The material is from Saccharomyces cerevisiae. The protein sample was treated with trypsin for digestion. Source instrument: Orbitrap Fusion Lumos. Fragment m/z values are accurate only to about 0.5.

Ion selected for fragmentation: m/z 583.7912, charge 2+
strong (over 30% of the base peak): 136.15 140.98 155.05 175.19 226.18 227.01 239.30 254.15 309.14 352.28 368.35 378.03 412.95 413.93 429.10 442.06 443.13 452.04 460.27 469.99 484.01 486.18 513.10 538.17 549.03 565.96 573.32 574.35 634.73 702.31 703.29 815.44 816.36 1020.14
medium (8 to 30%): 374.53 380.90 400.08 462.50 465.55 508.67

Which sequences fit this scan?
* S[Phospho]ALLEIPGMR (confidence 0.99)

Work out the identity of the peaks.
175.19 → y1
460.27 → y4
573.32 → y5
702.31 → y6
815.44 → y7
254.15 → b3-98

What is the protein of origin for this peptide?
Autophagy-related protein 20 (ATG20, Q07528), residues 90 to 99.